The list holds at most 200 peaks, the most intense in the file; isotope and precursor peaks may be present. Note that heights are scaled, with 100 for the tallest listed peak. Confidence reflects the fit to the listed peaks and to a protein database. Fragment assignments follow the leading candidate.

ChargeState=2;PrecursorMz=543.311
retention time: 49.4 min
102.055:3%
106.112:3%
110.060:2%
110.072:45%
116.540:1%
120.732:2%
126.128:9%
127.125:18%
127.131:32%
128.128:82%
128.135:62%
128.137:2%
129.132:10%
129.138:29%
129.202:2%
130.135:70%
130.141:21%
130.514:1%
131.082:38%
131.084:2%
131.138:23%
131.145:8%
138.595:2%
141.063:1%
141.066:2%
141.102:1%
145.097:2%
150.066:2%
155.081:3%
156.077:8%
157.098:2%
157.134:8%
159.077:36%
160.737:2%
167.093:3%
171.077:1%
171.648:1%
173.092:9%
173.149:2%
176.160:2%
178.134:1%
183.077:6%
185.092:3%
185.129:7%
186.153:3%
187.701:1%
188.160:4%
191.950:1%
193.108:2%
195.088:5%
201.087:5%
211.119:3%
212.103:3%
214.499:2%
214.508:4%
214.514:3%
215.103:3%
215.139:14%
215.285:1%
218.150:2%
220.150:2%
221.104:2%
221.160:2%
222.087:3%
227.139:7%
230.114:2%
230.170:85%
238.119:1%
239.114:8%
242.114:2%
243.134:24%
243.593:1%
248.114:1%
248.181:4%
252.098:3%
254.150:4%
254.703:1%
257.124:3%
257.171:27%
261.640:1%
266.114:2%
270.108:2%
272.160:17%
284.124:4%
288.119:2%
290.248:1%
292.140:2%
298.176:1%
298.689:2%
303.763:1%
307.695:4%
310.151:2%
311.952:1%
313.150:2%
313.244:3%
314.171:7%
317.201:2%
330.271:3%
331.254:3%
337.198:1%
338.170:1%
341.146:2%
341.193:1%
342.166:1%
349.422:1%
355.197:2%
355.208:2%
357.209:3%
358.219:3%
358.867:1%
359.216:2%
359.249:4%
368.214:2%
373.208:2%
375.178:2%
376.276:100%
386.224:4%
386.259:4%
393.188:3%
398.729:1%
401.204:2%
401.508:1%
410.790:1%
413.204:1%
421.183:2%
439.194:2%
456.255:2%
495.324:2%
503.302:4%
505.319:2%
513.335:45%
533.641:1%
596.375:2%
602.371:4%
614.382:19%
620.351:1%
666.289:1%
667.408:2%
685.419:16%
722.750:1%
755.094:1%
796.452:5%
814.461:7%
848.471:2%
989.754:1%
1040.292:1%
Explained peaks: 102.06 [immonium E]; 110.07 [immonium H]; 126.13 [tag reporter]; 127.13 [tag reporter]; 127.13 [tag reporter]; 128.13 [tag reporter]; 128.14 [tag reporter]; 128.14 [tag reporter]; 129.13 [tag reporter]; 129.14 [tag reporter]; 130.14 [tag reporter]; 130.14 [tag reporter]; 131.14 [tag reporter]; 131.15 [tag reporter]; 141.07 [b2-18]; 145.10 [internal AT-28]; 155.08 [internal AT-18]; 157.13 [internal AL-28]; 159.08 [b2]; 173.09 [internal AT]; 183.08 [internal EA-18]; 185.13 [internal AL]; 201.09 [internal EA]; 211.12 [internal TH-28]; 215.14 [internal LE-28]; 221.10 [internal TH-18]; 230.17 [cleaved tag]; 239.11 [internal TH]; 243.13 [internal LE]; 254.15 [b3-18]; 272.16 [b3]; 292.14 [internal ATH-18]; 310.15 [internal ATH]; 314.17 [internal ALE]; 359.25 [y1-17]; 373.21 [a4]; 376.28 [y1]; 398.73 [y5-18(2+)]; 401.20 [b4]; 439.19 [internal EATH]; 495.32 [y2-18]; 513.34 [y2]; 596.38 [y3-18]; 614.38 [y3]; 667.41 [y4-18]; 685.42 [y4]; 796.45 [y5-18]; 814.46 [y5]
Sequences that fit:
  SALEATHK[+229.1629] 0.99
Mods: a TMT 6/10/11-plex tag on K8
Monoisotopic mass: 1084.6080 Da
Matched intensity: 76%
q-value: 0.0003
Protein match: Alcohol dehydrogenase class-3 (Fdh, P46415)
Location: 282-289
Species: Drosophila melanogaster
Precursor neutral mass: 1084.607 Da
Residues whose order the peaks leave open: S1-A2

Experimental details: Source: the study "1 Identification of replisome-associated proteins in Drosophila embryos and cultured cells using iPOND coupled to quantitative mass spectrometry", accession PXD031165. In terms of species, the sample is from Drosophila melanogaster. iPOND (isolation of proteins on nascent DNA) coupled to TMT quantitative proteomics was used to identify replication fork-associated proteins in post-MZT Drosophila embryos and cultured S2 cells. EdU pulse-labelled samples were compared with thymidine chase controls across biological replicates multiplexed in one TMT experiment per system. EdU pulse (about 10 min) or thymidine chase (30 min), formaldehyde fixation, click biotinylation, streptavidin capture; trypsin digestion, TMT10plex labelling, MudPIT LC-MS/MS on Exploris 480 (embryos) or Q Exactive HF (S2 cells), Proteome Discoverer search results. Conditions of this sample: material: whole embryos; time: 3-5 h after egg laying (post-MZT); extract: iPOND streptavidin pull-down of EdU-labelled nascent chromatin; multiplexed conditions: EdU pulse and thymidine chase replicates. Enzyme used for proteolysis: trypsin. Precursors were fragmented using HCD.